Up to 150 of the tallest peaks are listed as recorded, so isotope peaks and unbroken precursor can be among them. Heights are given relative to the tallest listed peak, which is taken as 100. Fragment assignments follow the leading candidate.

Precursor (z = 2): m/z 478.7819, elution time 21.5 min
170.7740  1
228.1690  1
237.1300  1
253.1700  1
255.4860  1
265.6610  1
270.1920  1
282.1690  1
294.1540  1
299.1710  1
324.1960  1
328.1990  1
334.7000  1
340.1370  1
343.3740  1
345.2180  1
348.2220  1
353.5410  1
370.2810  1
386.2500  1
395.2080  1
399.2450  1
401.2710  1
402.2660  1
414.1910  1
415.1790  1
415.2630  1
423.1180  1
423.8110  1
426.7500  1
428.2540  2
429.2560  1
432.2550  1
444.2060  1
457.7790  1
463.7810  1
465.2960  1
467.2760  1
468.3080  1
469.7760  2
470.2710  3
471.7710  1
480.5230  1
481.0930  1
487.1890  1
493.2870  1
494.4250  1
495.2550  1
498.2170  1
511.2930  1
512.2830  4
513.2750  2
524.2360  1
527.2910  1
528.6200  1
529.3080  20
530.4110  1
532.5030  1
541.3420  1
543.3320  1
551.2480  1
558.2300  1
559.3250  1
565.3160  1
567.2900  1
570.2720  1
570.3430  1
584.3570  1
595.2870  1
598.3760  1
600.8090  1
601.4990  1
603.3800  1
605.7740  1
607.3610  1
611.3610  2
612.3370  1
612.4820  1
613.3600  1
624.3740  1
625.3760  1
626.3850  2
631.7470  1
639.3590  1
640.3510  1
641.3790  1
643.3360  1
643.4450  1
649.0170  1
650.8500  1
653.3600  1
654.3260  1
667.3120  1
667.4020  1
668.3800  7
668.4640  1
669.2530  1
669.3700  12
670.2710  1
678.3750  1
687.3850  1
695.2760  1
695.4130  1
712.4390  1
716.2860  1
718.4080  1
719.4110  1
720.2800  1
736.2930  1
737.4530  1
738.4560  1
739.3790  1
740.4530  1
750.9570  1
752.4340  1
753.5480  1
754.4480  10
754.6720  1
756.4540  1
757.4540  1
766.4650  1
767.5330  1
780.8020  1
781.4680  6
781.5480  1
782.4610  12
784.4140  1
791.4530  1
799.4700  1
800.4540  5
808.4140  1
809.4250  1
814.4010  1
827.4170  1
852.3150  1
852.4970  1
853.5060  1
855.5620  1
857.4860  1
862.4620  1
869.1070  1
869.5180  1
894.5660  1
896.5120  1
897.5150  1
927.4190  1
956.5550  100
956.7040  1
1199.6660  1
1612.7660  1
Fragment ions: y2-18 at 270.1920 | y3-17 at 328.1990 | y6-17(2+) at 334.7000 | y3 at 345.2180 | y8-17(2+) at 426.7500 | b4 at 428.2540 | b4 13C at 429.2560 | y4 at 432.2550 | precursor-18(2+) at 469.7760 | precursor-17(2+) at 470.2710 | y5-18 at 511.2930 | y5-17 at 512.2830 | y5 at 529.3080 | b6 at 612.3370 | y6-18 at 667.4020 | y6-17 at 668.3800 | b7 at 669.3700 | y7-17 at 781.4680 | b8 at 782.4610 | y8-17 at 852.4970 | y8-17 13C at 853.5060 | y8 at 869.5180 | precursor at 956.5550
Best match: SALRPSGLR
Estimated confidence: firm, 99%
PTMs: none
Molecular formula: C40H73N15O12
Calculated mass: 955.5563 Da
Share of listed intensity explained: 68%
Source protein: Serine hydroxymethyltransferase, cytosolic (SHMT1, P34896)
Taxon: Homo sapiens
Precursor neutral mass: 955.549 Da
Residues whose order the peaks leave open: A2-R4

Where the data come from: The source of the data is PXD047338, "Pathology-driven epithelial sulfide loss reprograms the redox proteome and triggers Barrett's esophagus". This sample is of Homo sapiens origin. Sample conditions: material: esophageal biopsy. The protein sample was treated with trypsin for digestion. Note that the instrument was timsTOF Pro 2.